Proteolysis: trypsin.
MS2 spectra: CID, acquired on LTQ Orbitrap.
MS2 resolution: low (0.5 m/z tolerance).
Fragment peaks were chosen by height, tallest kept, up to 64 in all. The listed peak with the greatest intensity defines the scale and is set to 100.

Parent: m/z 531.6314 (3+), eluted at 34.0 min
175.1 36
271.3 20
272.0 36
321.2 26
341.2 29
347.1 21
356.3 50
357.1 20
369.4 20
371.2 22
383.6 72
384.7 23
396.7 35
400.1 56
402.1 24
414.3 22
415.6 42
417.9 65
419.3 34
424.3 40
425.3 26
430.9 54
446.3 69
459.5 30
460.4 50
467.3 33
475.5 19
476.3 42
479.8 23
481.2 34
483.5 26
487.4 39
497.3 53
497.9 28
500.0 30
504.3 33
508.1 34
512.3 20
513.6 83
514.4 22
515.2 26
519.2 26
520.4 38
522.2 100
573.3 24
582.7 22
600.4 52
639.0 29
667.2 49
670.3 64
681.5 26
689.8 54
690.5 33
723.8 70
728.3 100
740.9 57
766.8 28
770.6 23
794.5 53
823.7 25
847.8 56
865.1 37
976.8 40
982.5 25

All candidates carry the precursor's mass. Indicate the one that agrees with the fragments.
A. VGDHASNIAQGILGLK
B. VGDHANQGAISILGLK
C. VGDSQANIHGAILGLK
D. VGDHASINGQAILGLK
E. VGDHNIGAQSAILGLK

It's A: VGDHASNIAQGILGLK. Matched b and y ions by option: 15 for A, 8 for B, 6 for C, 9 for D and 9 for E.

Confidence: 98%
Interpreted peaks:
600.4 y6
728.3 y7
400.1 y8^2
513.6 y10^2
479.8 y14^3
272.0 b3
341.2 b7^2
497.3 b10^2
582.7 b12^2
639.0 b13^2
667.2 b14^2
723.8 b15^2
573.3 b12-18^2